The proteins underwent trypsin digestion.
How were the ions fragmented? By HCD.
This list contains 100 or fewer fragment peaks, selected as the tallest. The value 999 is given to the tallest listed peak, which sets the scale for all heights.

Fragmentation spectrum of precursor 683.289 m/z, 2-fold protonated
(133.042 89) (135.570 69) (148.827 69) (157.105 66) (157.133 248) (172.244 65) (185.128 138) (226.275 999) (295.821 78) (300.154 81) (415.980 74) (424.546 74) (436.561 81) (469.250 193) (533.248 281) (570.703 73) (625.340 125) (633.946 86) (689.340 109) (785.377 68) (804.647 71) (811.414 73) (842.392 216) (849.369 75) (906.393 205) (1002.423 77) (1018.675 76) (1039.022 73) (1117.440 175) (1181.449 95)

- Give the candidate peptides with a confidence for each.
  1) ALDC[+57.0215]GC[+57.0215]GVGGPM[+15.9949]R: 0.99

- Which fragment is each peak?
  533.25: y5, 689.34: y7, 849.37: y8, 906.39: y9, 1181.45: y11, 185.13: b2, 300.15: b3, 469.25: y5-CH4SO, 625.34: y7-CH4SO, 842.39: y9-CH4SO, 1002.42: y10-CH4SO, 157.13: a2, 133.04: imm C(cam)

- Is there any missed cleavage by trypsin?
  No site was missed.

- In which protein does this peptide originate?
  Methyltransferase (CHLRE_12g500500v5, A0A2K3D3B1, Chlamydomonas reinhardtii), residues 152 to 164.

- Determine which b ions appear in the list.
  b2 and b3.

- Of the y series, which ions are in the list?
  y5, y7, y8, y9 and y11.